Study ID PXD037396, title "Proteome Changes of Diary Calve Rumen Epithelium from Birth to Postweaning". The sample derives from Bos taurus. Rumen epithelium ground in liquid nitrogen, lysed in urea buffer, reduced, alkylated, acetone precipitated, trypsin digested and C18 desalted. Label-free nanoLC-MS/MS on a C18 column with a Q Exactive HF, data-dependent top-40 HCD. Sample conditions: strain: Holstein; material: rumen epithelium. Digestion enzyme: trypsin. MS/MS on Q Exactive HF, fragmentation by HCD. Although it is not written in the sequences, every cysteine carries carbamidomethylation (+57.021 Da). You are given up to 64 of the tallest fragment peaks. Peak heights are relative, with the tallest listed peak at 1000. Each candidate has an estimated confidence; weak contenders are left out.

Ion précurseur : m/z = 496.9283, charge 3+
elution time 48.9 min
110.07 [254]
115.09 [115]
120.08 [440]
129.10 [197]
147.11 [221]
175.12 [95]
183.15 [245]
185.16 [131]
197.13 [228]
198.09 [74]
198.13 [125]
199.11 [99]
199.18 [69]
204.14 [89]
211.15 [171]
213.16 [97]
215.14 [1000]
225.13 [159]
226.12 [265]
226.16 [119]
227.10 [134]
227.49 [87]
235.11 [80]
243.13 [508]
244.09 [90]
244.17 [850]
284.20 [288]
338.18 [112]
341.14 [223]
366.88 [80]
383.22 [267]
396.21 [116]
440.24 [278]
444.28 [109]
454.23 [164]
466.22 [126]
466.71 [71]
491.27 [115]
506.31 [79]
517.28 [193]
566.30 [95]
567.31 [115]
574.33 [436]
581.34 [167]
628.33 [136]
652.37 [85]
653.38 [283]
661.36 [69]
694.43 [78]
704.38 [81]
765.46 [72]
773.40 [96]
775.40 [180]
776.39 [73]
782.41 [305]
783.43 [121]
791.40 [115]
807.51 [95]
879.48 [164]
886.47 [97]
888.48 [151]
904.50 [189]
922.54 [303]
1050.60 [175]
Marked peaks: 120.08: immonium F, 110.07: immonium H, 147.11: y1, 129.10: y1-H2O, 775.40: y7, 888.48: y8, 628.33: y6, 491.27: y5, 244.09: b2, 204.14: y2, 366.88: y10^3+
Shortlist:
- QDFPIIFHGVMGK (high, 90%)
Mods: none; Calculated mass: 1487.7595 Da; Mass error: +2.4 ppm; Bond coverage: 8 of 12; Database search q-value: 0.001; Source protein: Putative helicase MOV-10 (MOV10, Q0V8H6); Position in protein: 772-784; Species: Bos taurus; Order taken from the database: Q1-D2, P4-I5, G9-M11